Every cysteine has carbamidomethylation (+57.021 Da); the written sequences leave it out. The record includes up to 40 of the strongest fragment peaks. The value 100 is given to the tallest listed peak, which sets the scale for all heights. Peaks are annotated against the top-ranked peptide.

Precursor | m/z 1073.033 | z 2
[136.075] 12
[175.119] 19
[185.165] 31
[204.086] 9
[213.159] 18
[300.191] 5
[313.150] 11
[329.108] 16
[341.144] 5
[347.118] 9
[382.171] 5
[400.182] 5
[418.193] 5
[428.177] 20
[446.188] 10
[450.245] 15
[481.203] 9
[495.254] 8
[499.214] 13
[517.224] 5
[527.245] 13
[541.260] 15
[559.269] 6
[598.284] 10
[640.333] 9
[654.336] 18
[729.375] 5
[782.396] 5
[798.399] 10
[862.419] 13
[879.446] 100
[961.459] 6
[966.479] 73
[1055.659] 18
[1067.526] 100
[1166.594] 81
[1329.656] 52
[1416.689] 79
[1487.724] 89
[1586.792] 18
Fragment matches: 175.119 = y1+, 450.245 = y3+, 654.336 = y5+, 782.396 = y6+, 879.446 = y7+, 966.479 = y8+, 1067.526 = y9+, 1166.594 = y10+, 1329.656 = y11+, 1416.689 = y12+, 1487.724 = y13+, 1586.792 = y14+, 213.159 = b2+, 300.191 = b3+, 559.269 = b6+, 729.375 = b8+, 862.419 = y7-NH3+, 541.260 = b6-H2O+, 640.333 = b7-H2O+, 798.399 = b9-H2O+, 961.459 = b10-H2O+, 185.165 = a2+, 313.150 = internal-SPQ, 347.118 = internal-SS(fo)GS, 136.075 = immonium Y
Putative peptide: VISS(fo)GSVASYVTSPQGFQFR [uncertain]; else VISSGS(fo)VASYVTSPQGFQFR [uncertain]
Localization is not certain.
Taxon: Homo sapiens
Precursor neutral mass: 2144.051 Da

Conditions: This one is from Homo sapiens. Sample conditions: material: laser-microdissected glomeruli from FFPE kidney allograft biopsy. The peptides come from proteins digested with trypsin. Acquisition instrument: Orbitrap Fusion Lumos.